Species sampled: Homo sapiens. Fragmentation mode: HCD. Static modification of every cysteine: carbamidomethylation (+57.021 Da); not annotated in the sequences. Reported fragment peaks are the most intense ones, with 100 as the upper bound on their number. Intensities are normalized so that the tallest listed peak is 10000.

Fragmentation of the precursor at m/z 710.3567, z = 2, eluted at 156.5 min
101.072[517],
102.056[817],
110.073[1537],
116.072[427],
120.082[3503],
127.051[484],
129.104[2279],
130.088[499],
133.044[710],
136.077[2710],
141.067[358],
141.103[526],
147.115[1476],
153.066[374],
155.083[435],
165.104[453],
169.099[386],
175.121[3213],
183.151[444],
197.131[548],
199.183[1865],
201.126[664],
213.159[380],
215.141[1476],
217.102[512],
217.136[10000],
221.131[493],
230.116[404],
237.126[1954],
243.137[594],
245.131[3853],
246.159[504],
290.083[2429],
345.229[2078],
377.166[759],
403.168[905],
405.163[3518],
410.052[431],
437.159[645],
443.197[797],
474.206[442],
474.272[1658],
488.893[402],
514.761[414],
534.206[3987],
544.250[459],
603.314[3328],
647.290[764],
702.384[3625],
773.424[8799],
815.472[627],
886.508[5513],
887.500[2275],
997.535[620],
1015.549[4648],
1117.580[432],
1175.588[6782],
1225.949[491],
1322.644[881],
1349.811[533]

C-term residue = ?
R, that is, arginine.

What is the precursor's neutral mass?
The m/z less the proton mass (1.00728), all multiplied by 2, is 1418.699 Da.

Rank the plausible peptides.
PFCEIAVEEAVR
Estimated probability: 0.99
Runners-up: none found

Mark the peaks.
102.056 (imm. E); 120.082 (imm. F); 133.044 (imm. C(cam)); 175.121 (y1); 215.141 (internal-EI-CO); 217.136 (a2); 243.137 (internal-EI); 245.131 (b2); 290.083 (internal-CE); 345.229 (y3); 377.166 (a3); 403.168 (internal-CEI); 405.163 (b3); 474.206 (internal-CEIA); 474.272 (y4); 534.206 (b4); 603.314 (y5); 647.290 (b5); 702.384 (y6); 773.424 (y7); 886.508 (y8); 997.535 (y9-H2O); 1015.549 (y9); 1175.588 (y10); 1322.644 (y11)

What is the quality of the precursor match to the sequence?
Theoretical m/z 710.3505; mass error +8.8 ppm.